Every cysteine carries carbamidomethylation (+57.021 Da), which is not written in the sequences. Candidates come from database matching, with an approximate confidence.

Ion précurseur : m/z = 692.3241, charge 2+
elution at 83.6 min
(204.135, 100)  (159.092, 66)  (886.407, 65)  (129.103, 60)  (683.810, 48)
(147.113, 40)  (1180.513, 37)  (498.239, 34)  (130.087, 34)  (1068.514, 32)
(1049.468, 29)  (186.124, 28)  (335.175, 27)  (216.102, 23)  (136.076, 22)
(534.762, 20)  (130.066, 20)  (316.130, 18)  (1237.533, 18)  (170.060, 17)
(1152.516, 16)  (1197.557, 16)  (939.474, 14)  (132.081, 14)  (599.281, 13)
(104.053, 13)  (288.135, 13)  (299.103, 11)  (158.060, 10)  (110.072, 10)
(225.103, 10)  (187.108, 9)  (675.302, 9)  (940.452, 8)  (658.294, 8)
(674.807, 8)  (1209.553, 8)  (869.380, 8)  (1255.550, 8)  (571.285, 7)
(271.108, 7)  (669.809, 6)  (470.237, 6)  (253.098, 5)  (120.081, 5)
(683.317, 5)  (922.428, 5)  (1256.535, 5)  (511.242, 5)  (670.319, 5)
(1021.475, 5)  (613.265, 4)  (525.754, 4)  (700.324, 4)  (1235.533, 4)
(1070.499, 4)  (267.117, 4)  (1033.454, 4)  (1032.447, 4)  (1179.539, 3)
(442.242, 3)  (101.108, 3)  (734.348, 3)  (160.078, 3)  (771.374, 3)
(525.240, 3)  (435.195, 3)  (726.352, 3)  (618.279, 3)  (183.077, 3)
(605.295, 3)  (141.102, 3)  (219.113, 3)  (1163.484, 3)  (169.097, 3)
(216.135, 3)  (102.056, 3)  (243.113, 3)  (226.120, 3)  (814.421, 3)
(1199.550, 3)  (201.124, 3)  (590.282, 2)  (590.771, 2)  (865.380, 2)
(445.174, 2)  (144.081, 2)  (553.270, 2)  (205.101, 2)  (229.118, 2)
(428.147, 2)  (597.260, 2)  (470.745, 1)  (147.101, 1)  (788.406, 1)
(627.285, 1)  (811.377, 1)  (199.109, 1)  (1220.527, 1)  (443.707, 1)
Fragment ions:
m/z 204.135: y2
m/z 159.092: imm W
m/z 886.407: b7
m/z 129.103: y1-18
m/z 683.810: parent-17(2+)
m/z 147.113: y1
m/z 1180.513: b9
m/z 498.239: y4
m/z 130.087: y1-17
m/z 1068.514: y9
m/z 1049.468: b8
m/z 186.124: y2-18
m/z 335.175: y3
m/z 136.076: imm Y
m/z 534.762: y9(2+)
m/z 316.130: b2
m/z 1237.533: b10
m/z 1152.516: a9
m/z 1197.557: y10
m/z 939.474: y8
m/z 599.281: y10(2+)
m/z 104.053: imm M
m/z 288.135: a2
m/z 187.108: y2-17
m/z 658.294: b5
m/z 869.380: b7-17
m/z 470.237: y8(2+)
m/z 683.317: parent-18(2+)
m/z 1021.475: a8
m/z 613.265: y5
m/z 525.754: y9-18(2+)
m/z 1033.454: b8-17 iso1
m/z 1032.447: b8-17
m/z 1179.539: y10-18
m/z 442.242: int(GRID)
m/z 101.108: imm K
m/z 771.374: b6
m/z 525.240: b8(2+)
m/z 435.195: b7-17(2+)
m/z 726.352: y6
m/z 1163.484: b9-17
m/z 102.056: imm E
m/z 201.124: int(ID-28)
m/z 590.282: y10-18(2+)
m/z 590.771: y10-17(2+)
m/z 445.174: b3
m/z 229.118: int(ID)
m/z 443.707: b7(2+)
What it could be: {"WEEGRIDYMGK": "99%"}
PTMs: none
Calculated monoisotopic mass: 1382.6289 Da
Cleavages seen: 9 of 10
Measured neutral mass: 1382.634 Da
Residues the ladder does not order: G4-R5

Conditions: This one is from Homo sapiens. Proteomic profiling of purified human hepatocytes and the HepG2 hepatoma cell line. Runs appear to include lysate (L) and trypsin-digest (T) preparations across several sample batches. Experimental condition: method: Q Exactive, LC-MS/MS. Protease: trypsin. Ions fragmented via HCD.